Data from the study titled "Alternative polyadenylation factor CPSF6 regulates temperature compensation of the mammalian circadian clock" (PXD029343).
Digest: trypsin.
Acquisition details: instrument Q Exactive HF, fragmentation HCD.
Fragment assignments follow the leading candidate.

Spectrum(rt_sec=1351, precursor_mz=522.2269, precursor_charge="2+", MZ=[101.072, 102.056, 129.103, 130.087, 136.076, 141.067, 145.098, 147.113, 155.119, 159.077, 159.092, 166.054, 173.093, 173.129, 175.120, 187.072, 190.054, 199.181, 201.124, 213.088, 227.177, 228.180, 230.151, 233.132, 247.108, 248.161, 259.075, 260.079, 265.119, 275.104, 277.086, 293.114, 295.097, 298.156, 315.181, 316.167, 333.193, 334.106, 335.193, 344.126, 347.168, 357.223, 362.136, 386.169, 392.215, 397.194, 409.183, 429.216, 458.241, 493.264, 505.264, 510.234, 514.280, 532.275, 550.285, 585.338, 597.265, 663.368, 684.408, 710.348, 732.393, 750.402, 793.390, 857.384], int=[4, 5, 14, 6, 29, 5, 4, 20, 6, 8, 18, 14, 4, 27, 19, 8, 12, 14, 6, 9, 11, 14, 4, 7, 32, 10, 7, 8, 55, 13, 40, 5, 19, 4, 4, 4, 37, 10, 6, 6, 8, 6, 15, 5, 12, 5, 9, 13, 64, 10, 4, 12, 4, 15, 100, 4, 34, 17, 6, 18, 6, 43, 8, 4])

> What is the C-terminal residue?
Residue: arginine (R).

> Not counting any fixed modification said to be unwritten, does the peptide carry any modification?
Yes. To be listed: oxidation on M3.

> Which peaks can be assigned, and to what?
175.120 y1 | 347.168 y3 | 510.234 y4 | 597.265 y5 | 710.348 y6 | 857.384 y7 | 187.072 b2 | 334.106 b3 | 247.108 y4-NH3^2 | 793.390 y7-CH4SO | 159.077 a2 | 102.056 imm. E | 136.076 imm. Y

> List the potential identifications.
GEM(ox)LSYGDR
Estimated probability: 99%
Likely interfering peptide: EYSIGTGSTK, 2+, precursor 521.76. Ions: 147.113 y1 | 248.161 y2 | 293.114 b2 | 335.193 y3 | 392.215 y4 | 493.264 y5 | 550.285 y6 | 663.368 y7 | 750.402 y8